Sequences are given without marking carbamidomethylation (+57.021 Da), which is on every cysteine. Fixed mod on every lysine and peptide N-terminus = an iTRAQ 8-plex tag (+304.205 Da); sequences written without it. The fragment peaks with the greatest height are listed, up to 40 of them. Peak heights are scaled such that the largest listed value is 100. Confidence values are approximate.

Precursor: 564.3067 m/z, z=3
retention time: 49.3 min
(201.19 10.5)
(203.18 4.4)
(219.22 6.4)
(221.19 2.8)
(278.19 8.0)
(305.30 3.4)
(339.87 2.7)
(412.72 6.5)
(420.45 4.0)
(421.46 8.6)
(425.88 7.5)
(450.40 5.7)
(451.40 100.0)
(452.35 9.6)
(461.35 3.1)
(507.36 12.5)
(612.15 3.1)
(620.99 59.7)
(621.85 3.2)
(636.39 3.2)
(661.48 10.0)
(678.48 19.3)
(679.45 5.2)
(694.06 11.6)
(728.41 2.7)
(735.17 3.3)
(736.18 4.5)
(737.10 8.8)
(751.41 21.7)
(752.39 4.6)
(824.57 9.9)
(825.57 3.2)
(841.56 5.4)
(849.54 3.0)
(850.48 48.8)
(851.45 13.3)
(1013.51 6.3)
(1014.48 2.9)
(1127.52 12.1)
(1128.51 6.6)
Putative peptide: DSEDVYNLK
How sure: near certain, 99%
Mods: only the fixed ones
Molecular formula: C60[13C]14H119N17[15N]2O25
Theoretical neutral mass: 1689.9035 Da
Explained intensity: 79%
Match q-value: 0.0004
Source protein: Carboxymethylenebutenolidase homolog (Cmbl, Q7TP52)
Position in protein: 160-168
Stretches of unproven order: D1-S2, E3-D4
Fragment annotation: y1 (451.40) | y3 (678.48) | y3^2 (339.87) | y4 (841.56) | y4^2 (421.46) | b2 (507.36) | b4 (751.41) | b5 (850.48) | b5^2 (425.88) | b6 (1013.51) | b7 (1127.52) | b8^2 (620.99) | y3-NH3 (661.48) | y4-NH3 (824.57) | y1 M+1 (452.35) | y3 M+1 (679.45) | b4 M+1 (752.39) | y4-NH3 M+1 (825.57) | b5 M+1 (851.45) | b6 M+1 (1014.48) | b7 M+1 (1128.51)

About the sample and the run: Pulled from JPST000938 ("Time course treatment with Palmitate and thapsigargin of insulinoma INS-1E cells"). Taxon: Rattus rattus. Conditions of this sample: material: INS-1E insulinoma cells; strain: INS-1E. Peptides were generated by digestion with trypsin. Peptides were fragmented with CID and the spectra were recorded on LTQ Orbitrap Velos. Fragment m/z values are accurate only to about 0.5.